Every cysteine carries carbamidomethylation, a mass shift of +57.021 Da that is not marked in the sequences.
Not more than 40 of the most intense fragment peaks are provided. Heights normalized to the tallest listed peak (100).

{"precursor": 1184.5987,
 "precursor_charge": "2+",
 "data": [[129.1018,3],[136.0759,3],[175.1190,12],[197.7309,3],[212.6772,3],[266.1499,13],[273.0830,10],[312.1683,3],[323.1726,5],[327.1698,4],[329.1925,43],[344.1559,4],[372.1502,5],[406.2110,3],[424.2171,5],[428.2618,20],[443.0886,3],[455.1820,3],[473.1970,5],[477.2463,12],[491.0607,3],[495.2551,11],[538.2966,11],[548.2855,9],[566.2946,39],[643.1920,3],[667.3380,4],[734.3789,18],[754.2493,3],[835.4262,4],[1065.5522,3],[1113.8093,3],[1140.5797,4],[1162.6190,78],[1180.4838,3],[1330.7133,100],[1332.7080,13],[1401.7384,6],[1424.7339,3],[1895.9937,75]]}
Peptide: [+43.0058]-GDGVTPPAGTAAPAPPPLSQDVPGR
Conf.: 35%
Alternatives: none of these - 65%
Peak labels: 1330.7133 -> y13 | 1162.6190 -> y11 | 1895.9937 -> y20 | 329.1925 -> y3 | 428.2618 -> y4 | 266.1499 -> internal PPA | 175.1190 -> y1 | 495.2551 -> internal PPAGTA | 273.0830 -> b3 | 1401.7384 -> y14 | 372.1502 -> b4 | 473.1970 -> b5 | 323.1726 -> internal PPAG | 424.2171 -> internal PPAGT | 344.1559 -> a4 | 1065.5522 -> y10 | 312.1683 -> y3-17 | 455.1820 -> b5-18

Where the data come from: The specimen is from Homo sapiens. Sample conditions: strain: MCF7; material: whole cell lysate; extract: affinity pull-down on immobilised UNC0965 (biotinylated UNC0638). Digestion: trypsin. Source instrument: Q Exactive. Processing: isotope clusters collapsed and converted to charge 1; other peaks left as measured.